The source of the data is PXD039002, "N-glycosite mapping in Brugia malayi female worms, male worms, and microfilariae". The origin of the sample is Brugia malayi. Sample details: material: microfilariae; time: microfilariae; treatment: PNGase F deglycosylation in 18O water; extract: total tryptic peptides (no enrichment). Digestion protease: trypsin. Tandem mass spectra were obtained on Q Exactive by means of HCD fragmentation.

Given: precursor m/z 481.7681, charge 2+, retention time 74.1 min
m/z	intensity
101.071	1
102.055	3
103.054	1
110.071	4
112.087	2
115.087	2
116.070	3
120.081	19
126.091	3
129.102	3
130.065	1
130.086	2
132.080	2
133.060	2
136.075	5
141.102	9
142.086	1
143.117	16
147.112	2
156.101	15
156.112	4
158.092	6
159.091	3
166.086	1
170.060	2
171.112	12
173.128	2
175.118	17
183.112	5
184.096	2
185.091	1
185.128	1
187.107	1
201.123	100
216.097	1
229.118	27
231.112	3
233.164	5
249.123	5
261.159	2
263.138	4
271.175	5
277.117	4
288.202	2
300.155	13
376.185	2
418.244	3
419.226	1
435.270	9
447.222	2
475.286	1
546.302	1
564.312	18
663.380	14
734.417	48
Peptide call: DIAVEFIR
How sure: 99%
Modified residues: none | Monoisotopic mass: 961.5233 Da | Error: -1.7 ppm | Share of listed intensity explained: 79% | Bond coverage: 6 of 7 | Protein's organism: Brugia malayi
What each peak is: [(175.118, "y1"), (288.202, "y2"), (435.270, "y3"), (564.312, "y4"), (663.380, "y5"), (734.417, "y6"), (229.118, "b2"), (300.155, "b3"), (158.092, "y1-17"), (271.175, "y2-17"), (418.244, "y3-17"), (546.302, "y4-18"), (201.123, "a2"), (143.117, "int AV-28"), (171.112, "int AV"), (185.128, "int IA"), (233.164, "int FI-28"), (249.123, "int EF-28"), (261.159, "int FI"), (277.117, "int EF"), (376.185, "int VEF"), (447.222, "int AVEF"), (102.055, "imm E"), (112.087, "imm R-17"), (120.081, "imm F")]